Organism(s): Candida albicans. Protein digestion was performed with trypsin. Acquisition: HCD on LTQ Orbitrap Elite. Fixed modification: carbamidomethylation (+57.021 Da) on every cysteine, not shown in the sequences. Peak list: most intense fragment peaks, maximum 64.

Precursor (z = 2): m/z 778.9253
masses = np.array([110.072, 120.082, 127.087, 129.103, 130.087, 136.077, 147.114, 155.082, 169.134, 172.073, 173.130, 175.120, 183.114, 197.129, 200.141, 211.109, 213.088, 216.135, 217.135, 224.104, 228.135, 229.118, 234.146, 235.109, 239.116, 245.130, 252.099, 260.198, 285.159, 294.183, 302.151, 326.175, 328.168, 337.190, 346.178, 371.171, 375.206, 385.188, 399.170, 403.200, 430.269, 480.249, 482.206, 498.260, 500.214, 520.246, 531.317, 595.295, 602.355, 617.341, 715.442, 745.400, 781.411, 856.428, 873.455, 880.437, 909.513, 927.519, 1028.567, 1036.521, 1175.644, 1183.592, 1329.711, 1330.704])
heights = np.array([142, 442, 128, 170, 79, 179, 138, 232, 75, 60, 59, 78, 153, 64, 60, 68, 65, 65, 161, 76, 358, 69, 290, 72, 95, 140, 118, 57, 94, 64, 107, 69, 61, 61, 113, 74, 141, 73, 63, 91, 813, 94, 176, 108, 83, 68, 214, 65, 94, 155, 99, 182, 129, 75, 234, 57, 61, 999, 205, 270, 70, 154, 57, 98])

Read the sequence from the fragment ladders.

From precursor m/z 778.9253 and charge 2+, the neutral mass comes to 1555.836 Da.

y series (read from the C-terminus; start 19.018, water plus a proton):
y1 147.114: +128.096 = K
y2 234.146: +87.032 = S
y4 430.269: +196.123 = a gap consistent with P + V
y5 531.317: +101.048 = T
y6 602.355: +71.038 = A
y7 715.442: +113.087 = L/I
y9 927.519: +212.077 = a gap consistent with D + P
y10 1028.567: +101.048 = T
y11 1175.644: +147.077 = F
y13 1329.711: +154.067 = a gap consistent with G + P
Going from the last y ion to the whole peptide (MH+): 227.13 = a gap consistent with A + R, or L/I + N, or Q + V

b series (read from the N-terminus; start 1.007, a proton):
b2 228.135: +227.128 = a gap consistent with A + R, or L/I + N, or Q + V
b3 285.159: +57.024 = G

Between the cleavages of b 285.159 and y 1175.644, by the precursor mass: 97.05 = P

What the steps support is [227.128]GPFT[212.077]LAT[196.123]SK; they leave the rest open. Mass does not tell L from I, so L stands for either.

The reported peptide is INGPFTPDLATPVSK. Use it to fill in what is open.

Gap 227.128 -> IN (227.127)
Gap 212.077 -> PD (212.080)
Gap 196.123 -> PV (196.121)
Its calculated mass is 1555.825 Da, and the precursor gives 1555.836.

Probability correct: 0.99
Annotated peaks: 120.082 [immonium F]; 127.087 [internal-GP-CO]; 129.103 [y1-H2O]; 130.087 [y1-NH3]; 147.114 [y1]; 155.082 [internal-GP]; 169.134 [internal-PV-CO]; 172.073 [internal-NG]; 197.129 [internal-PV]; 200.141 [a2]; 211.109 [b2-NH3]; 213.088 [internal-PD]; 216.135 [y2-H2O]; 217.135 [internal-PF-CO]; 228.135 [b2]; 229.118 [internal-DL]; 234.146 [y2]; 245.130 [internal-PF]; 285.159 [b3]; 302.151 [internal-GPF]; 326.175 [internal-PDL]; 328.168 [internal-PFT-H2O]; 346.178 [internal-PFT]; 403.200 [internal-GPFT]; 430.269 [y4]; 498.260 [internal-PDLAT]; 531.317 [y5]; 602.355 [y6]; 715.442 [y7]; 909.513 [y9-H2O]; 927.519 [y9]; 1028.567 [y10]; 1175.644 [y11]; 1329.711 [y13]